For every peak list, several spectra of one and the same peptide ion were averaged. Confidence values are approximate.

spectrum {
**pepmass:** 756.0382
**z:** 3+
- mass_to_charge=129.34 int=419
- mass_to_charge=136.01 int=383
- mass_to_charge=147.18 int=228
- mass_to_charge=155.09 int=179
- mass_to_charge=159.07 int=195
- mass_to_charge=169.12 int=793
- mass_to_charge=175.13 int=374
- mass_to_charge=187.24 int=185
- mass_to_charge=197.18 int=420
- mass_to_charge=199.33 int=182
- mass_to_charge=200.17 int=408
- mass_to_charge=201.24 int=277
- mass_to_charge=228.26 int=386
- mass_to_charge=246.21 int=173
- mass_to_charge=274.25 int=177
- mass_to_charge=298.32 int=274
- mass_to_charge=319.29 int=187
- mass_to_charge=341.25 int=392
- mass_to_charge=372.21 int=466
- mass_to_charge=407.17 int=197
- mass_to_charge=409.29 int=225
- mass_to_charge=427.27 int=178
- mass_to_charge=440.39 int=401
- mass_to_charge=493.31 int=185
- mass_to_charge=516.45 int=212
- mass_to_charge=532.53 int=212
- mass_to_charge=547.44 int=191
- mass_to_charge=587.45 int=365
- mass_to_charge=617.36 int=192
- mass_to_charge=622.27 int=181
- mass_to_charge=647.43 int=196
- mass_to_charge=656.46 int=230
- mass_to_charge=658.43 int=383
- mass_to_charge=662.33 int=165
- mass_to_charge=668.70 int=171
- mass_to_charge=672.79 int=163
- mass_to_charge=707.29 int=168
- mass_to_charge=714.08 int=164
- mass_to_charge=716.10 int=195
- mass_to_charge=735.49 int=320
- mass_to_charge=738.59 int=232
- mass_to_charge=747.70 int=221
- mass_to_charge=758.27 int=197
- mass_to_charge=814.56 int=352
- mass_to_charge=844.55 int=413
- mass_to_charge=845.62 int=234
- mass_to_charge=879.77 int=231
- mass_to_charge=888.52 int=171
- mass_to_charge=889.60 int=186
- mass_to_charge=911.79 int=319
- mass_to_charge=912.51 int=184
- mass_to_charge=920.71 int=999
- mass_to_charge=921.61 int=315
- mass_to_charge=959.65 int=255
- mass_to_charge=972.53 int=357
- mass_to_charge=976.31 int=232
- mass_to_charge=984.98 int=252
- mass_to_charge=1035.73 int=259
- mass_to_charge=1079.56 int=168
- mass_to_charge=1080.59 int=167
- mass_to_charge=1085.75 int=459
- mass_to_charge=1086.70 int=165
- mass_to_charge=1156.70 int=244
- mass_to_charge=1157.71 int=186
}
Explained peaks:
ion	m/z
y1+	175.13
y4+	516.45
y5+	587.45
y6+	658.43
y7+	844.55
y8+	972.53
y9+	1085.75
y10+	1156.70
y11++	647.43
y15++	814.56
y17++	920.71
y18++	984.98
y19++	1035.73
b2+	197.18
b3+	298.32
b4+	427.27
b4-H2O+	409.29
a2+	169.12
immonium Y	136.01
immonium W	159.07
y7+ M+1	845.62
y9+ M+1	1086.70
y10+ M+1	1157.71
Call: PVTEPDGGGYHALQWAALNNR
Est. probability: 99%
PTMs: none; Monoisotopic mass: 2265.0927 Da; Share of listed intensity explained: 45%; Residues the ladder does not order: P1-V2, P5-D6, G7-Y10, L18-N20

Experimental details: The sample was sourced from Zea mays. Fragmentation technique: HCD. Fragment masses are of low resolution, good to about 0.5 m/z.